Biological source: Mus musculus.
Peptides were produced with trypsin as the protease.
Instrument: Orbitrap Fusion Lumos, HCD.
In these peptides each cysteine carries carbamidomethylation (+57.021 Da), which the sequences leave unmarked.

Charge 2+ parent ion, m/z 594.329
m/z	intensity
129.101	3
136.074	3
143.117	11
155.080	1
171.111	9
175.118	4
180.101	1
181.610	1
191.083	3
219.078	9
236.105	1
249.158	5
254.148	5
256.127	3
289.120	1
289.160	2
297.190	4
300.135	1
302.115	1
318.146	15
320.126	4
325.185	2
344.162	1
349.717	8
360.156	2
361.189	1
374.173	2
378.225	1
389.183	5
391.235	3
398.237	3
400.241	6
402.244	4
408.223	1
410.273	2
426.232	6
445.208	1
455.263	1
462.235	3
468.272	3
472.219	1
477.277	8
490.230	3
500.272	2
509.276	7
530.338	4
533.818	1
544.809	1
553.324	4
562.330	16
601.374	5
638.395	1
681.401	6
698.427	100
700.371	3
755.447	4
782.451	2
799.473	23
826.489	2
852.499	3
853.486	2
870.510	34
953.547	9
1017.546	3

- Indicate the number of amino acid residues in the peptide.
  Its length is 11 residues.

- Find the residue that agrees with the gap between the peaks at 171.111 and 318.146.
  They sit 147.035 apart, and that matches methionine (M) with oxidation (residue mass 147.035).

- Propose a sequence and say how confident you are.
  GLM(ox)ATPAKLNR - 99%

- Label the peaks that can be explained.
  175.118 = y1, 289.160 = y2, 402.244 = y3, 530.338 = y4, 601.374 = y5, 698.427 = y6, 349.717 = y6++, 799.473 = y7, 400.241 = y7++, 870.510 = y8, 1017.546 = y9, 509.276 = y9++, 171.111 = b2, 318.146 = b3, 389.183 = b4, 490.230 = b5, 681.401 = y6-NH3, 782.451 = y7-NH3, 391.235 = y7-H2O++, 852.499 = y8-H2O, 853.486 = y8-NH3, 953.547 = y9-CH4SO, 477.277 = y9-CH4SO++, 500.272 = y9-H2O++, 254.148 = b3-CH4SO, 300.135 = b3-H2O, 325.185 = b4-CH4SO, 426.232 = b5-CH4SO, 472.219 = b5-H2O, 143.117 = a2, 361.189 = a4, 462.235 = a5, 562.330 = parent-CH4SO++, 191.083 = internal-M(ox)A-CO, 219.078 = internal-M(ox)A, 297.190 = internal-PAK, 302.115 = internal-M(ox)AT-H2O, 320.126 = internal-M(ox)AT, 398.237 = internal-TPAK, 410.273 = internal-PAKL

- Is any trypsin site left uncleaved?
  1: after K8.